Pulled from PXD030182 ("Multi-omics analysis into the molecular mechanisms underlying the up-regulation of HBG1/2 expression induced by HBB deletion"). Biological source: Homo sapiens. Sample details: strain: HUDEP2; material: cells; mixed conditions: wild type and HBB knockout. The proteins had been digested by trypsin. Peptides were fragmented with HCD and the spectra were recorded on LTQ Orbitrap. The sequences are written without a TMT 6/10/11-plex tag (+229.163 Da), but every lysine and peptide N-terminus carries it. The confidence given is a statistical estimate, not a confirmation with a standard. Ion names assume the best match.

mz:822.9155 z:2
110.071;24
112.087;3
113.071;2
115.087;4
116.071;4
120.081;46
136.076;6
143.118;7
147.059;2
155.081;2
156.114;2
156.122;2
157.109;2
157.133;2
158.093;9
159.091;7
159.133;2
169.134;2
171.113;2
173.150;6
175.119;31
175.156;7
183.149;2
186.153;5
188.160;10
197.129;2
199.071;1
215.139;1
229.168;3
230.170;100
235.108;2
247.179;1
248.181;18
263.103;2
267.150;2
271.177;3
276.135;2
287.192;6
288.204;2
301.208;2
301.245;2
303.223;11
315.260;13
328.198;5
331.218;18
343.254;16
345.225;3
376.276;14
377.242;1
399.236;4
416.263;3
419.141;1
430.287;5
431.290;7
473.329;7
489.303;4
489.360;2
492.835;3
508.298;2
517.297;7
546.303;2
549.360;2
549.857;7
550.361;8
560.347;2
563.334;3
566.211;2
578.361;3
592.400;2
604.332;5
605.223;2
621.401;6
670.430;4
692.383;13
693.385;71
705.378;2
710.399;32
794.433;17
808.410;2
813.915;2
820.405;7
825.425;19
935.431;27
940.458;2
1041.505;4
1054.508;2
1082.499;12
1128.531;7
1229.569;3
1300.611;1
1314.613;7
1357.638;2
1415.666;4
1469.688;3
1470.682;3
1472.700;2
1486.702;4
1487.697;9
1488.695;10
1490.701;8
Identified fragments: 175.119 is y1, 288.204 is y2, 345.225 is y3, 416.263 is y4, 563.334 is y5, 710.399 is y6, 825.425 is y7, 940.458 is y8, 1041.505 is y9, 1128.531 is y10, 1314.613 is y11, 331.218 is b1, 517.297 is b2, 604.332 is b3, 705.378 is b4, 820.405 is b5, 935.431 is b6, 1082.499 is b7, 1229.569 is b8, 1300.611 is b9, 1357.638 is b10, 157.109 is y1-H2O, 158.093 is y1-NH3, 271.177 is y2-NH3, 328.198 is y3-NH3, 399.236 is y4-NH3, 546.303 is y5-NH3, 303.223 is a1, 489.303 is a2, 1054.508 is a7, 813.915 is p-H2O++, 143.118 is internal GL-CO, 171.113 is internal GL, 235.108 is internal DF-CO, 263.103 is internal DF, 276.135 is internal FAG, 419.141 is internal STDD, 112.087 is imm(R-NH3), 120.081 is imm(F), 159.091 is imm(W), 230.170 is cleaved tag
Peptide matches:
#1 TWSTDDFFAGLR | confident, 99%
Formula: C73[13C]4H110N17[15N]O22 | Calculated mass: 1643.8147 Da | Bonds covered: 11 of 11 | Protein: WD repeat-containing protein 55 (WDR55, Q9H6Y2) | Protein positions: 352-363 | Protein's organism: Homo sapiens | Measured neutral mass: 1643.816 Da